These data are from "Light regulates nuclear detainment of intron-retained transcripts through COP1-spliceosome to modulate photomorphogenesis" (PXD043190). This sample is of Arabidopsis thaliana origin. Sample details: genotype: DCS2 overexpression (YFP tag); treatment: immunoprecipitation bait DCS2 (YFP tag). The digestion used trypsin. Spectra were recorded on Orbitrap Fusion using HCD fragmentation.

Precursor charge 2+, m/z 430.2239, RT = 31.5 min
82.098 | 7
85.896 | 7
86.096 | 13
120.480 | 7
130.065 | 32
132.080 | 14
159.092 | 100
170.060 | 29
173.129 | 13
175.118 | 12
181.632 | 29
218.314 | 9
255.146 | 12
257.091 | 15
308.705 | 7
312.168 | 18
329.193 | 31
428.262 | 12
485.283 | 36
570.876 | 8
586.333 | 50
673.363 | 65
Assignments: {"imm(W)": 159.092, "y1": 175.118, "y2-NH3": 255.146, "y3-NH3": 312.168, "y3": 329.193, "y4": 428.262, "y5": 485.283, "y6": 586.333, "y7": 673.363}
Best match: WSTGVGPR (prob. 99%)
PTMs: none
Molecular formula: C38H58N12O11
Calculated mass: 858.4348 Da
Share of listed intensity explained: 64%
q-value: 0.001
From protein: IQ domain-containing protein IQM3 (IQM3, Q9LFA4)
Protein positions: 411-418
Species: Arabidopsis thaliana
Measured neutral mass: 858.433 Da
Residues the ladder does not order: G6-P7